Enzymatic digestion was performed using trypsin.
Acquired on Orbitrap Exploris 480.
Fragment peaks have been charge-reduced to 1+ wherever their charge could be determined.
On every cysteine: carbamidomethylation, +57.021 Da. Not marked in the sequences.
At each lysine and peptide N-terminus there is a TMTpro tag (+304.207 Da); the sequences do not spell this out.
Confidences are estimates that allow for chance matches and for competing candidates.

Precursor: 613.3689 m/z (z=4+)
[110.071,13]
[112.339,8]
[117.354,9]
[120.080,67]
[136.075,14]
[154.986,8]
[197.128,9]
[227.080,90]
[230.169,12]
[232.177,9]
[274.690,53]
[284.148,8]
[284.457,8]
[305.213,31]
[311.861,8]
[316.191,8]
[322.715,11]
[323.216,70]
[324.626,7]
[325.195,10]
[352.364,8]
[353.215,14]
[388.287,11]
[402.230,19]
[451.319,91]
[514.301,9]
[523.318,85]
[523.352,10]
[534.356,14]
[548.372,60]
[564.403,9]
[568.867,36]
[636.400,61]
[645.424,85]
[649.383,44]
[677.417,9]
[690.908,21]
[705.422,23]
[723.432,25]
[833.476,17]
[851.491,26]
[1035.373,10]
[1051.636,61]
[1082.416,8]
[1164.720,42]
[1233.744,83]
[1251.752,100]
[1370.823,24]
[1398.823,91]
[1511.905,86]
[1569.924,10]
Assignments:
| m/z | ion |
|---|---|
| 451.319 | y1 +K |
| 1051.636 | b4 |
| 1164.720 | b5 +I |
| 1251.752 | b6 +S |
| 1398.823 | b7 +F |
| 1511.905 | b8 +L |
| 534.356 | y2-CH4SO |
| 649.383 | y3-CH4SO |
| 1233.744 | b6-H2O |
| 690.908 | b7-H2O²⁺ |
| 1370.823 | a7 |
| 120.080 | imm F |
| 305.213 | cleaved tag |
Possible identities: {"KQEGISFLLIDM(+15.99)K": "confident"}
PTMs: oxidation on M12
Chemical formula: C93[13C]21H191N19[15N]6O30S
Monoisotopic mass: 2449.4436 Da
Matched intensity: 46%
Bond coverage: 6 of 12
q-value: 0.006
Observed mass: 2449.446 Da
Stretches of unproven order: K1-G4, L9-M12